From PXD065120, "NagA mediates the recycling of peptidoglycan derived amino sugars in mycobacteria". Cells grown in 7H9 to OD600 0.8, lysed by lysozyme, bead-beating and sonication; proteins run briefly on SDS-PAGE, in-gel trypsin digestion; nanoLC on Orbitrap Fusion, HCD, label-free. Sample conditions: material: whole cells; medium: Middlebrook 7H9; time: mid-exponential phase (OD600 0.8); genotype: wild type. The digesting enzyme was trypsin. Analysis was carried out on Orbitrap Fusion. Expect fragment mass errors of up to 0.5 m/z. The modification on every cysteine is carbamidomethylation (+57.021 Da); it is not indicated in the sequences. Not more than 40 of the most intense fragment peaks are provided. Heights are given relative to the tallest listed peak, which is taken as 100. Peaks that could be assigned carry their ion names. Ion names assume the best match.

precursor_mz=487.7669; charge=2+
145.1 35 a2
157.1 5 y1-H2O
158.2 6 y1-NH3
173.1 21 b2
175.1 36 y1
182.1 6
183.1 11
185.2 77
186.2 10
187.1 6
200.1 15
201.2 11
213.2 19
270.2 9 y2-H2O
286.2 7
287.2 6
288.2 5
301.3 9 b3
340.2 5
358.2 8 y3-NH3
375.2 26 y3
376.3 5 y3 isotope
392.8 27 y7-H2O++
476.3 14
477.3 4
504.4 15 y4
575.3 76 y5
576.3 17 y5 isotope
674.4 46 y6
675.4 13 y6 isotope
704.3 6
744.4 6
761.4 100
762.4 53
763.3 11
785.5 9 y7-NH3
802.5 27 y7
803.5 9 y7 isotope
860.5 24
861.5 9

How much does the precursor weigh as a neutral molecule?
973.519 Da [(m/z − 1.00728) × 2].

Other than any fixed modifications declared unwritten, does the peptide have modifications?
No, nothing to report.

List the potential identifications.
TAQVAESLR (confident, 99%)

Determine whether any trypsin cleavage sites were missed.
Count: 0.

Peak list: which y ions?
y1, y3, y4, y5, y6 and y7.